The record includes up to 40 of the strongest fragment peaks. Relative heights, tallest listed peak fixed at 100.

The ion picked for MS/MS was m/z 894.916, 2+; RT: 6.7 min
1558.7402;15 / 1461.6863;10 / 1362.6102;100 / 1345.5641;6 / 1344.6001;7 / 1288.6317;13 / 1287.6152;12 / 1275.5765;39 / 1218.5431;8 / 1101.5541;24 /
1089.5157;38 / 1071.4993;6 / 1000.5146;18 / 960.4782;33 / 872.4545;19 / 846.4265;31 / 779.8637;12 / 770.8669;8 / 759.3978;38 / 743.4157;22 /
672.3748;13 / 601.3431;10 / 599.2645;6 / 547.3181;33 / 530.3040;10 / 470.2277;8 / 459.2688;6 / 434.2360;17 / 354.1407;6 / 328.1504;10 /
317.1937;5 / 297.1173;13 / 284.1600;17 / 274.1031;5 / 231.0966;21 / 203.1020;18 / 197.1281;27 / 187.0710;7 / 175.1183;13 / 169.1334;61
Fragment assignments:
ion	m/z
internal PV-CO	169.1334
y(1)	175.1183
internal GE	187.0710
internal PV	197.1281
a(2)	203.1020
b(2)	231.0966
internal SGE	274.1031
internal PVS	284.1600
b(3)	328.1504
y(4)	434.2360
y(5)	547.3181
internal PVSGEE	599.2645
y(7)	759.3978
y(15)-H2O^2	770.8669
y(15)^2	779.8637
y(8)	846.4265
y(9)	960.4782
y(10)-H2O	1071.4993
y(10)	1089.5157
y(11)	1218.5431
y(12)	1275.5765
y(13)-H2O	1344.6001
y(13)-NH3	1345.5641
y(13)	1362.6102
y(14)	1461.6863
y(15)	1558.7402
Proposed sequence: TEPVSGEENSPDISATR
P(correct): 99%
Chemical formula: C72H117N21O32
Monoisotopic mass: 1787.8174 Da
Intensity explained: 77%
Bonds covered: 12 of 16
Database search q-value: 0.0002

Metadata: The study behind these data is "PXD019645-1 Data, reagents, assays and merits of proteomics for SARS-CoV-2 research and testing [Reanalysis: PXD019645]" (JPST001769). The digesting enzyme was trypsin. Acquired on Orbitrap Fusion Lumos.